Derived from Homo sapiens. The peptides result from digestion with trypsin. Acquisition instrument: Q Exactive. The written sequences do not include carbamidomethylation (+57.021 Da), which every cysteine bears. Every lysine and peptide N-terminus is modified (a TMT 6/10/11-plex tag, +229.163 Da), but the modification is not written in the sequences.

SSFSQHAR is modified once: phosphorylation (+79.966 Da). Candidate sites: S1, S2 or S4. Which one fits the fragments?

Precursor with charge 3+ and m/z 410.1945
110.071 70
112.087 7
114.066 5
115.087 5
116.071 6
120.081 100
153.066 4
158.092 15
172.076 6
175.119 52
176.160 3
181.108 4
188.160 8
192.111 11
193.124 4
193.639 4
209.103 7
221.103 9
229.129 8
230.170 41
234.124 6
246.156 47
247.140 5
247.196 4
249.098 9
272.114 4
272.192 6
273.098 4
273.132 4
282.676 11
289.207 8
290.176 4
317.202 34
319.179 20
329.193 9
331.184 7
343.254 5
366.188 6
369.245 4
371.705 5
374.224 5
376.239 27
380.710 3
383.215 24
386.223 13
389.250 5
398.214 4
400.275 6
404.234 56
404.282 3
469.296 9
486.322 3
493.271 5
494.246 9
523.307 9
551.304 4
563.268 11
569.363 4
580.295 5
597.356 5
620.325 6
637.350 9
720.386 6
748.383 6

Checked against b2 at 404.234 and b3 at 551.304: S4 fits, no fit for S2. What is seen for b1 at 317.202, b2 at 404.234 and b3 at 551.304 fits S4 and does not fit S1. Result: site S4, SSFS[Phospho]QHAR.

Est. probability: 0.99
Ions assigned:
m/z 110.071: imm(H)
m/z 112.087: imm(R-NH3)
m/z 120.081: imm(F)
m/z 158.092: y1-NH3
m/z 175.119: y1
m/z 181.108: HA-CO internal
m/z 192.111: y3^2+
m/z 209.103: HA internal
m/z 229.129: y2-NH3
m/z 230.170: tag ion
m/z 246.156: y2
m/z 289.207: a1
m/z 317.202: b1
m/z 366.188: y3-NH3
m/z 376.239: a2
m/z 383.215: y3
m/z 386.223: b2-H2O
m/z 404.234: b2
m/z 494.246: y4-NH3
m/z 523.307: a3
m/z 551.304: b3
m/z 580.295: y5-H3PO4
m/z 620.325: b4-H3PO4
m/z 748.383: b5-H3PO4